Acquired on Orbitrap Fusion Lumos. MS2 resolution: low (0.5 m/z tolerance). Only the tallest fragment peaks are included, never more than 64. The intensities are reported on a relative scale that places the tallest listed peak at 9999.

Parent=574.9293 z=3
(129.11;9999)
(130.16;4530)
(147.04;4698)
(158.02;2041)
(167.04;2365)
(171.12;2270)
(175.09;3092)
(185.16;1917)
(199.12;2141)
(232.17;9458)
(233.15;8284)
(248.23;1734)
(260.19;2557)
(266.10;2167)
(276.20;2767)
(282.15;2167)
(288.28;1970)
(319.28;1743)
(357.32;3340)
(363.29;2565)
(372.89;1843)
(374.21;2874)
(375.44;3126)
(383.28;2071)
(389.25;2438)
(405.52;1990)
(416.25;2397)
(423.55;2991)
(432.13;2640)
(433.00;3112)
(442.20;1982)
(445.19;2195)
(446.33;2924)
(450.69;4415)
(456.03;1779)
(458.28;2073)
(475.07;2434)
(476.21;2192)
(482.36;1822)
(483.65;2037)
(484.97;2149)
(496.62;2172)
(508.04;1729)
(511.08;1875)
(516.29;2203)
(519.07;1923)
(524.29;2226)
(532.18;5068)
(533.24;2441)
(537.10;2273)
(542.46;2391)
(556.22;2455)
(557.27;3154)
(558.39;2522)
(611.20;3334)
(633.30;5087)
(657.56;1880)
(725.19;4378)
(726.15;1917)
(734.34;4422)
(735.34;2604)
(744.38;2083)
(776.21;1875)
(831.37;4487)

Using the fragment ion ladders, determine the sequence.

For the precursor at m/z 574.9293 in charge state 3+, the neutral mass is 1721.766 Da.

For the y series, read from the C-terminus and start from water plus a proton (19.018):
y1 147.04: +128.02 = K/Q
y2 260.19: +113.15 = L/I
y3 374.21: +114.02 = N
y4 445.19: +70.98 = A
y5 532.18: +86.99 = S
y6 633.30: +101.12 = T
y7 734.34: +101.04 = T
y8 831.37: +97.03 = P
Delta (MH+ - last y): 891.40 = a stretch that the mass alone does not identify

Stepping through the b ions from the N-terminus, beginning from a proton (1.007):
b2 266.10: +265.09 = a gap that could be H + K/Q
b? 611.20: +345.10 = a stretch that the mass alone does not identify
b? 725.19: +113.99 = N

Given the precursor mass, the b ion at 725.19 and the y ion at 831.37 break bonds that are 167.22 apart: a stretch that the mass alone does not identify

These singly charged ions give only part of the sequence: [265.09][345.10]N[167.22]PTTSANL(K/Q). Mass does not tell L from I, so L stands for either.

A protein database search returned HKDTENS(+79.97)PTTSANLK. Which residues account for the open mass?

Gap 265.09 -> HK (265.154)
Gap 345.10 -> DTE (345.117)
Gap 167.22 -> S(+79.97) (166.998)
The peptide's calculated mass is 1721.762 Da.

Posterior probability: 99%
Peak assignments: {"y1-H2O": 129.11, "y6": 633.30, "y5": 532.18, "y1": 147.04, "y8": 831.37, "y7": 734.34, "b12^3+ or y9-H3PO4^2+": 450.69, "b6": 725.19, "b5": 611.20, "b8-H3PO4^2+": 446.33, "y3": 374.21, "y7 M+1": 735.34, "b6^2+": 363.29, "y2": 260.19, "y8^2+": 416.25, "precursor-H3PO4^3+": 542.46, "y4": 445.19, "b2": 266.10, "y14-H3PO4^2+": 744.38, "b6 M+1": 726.15}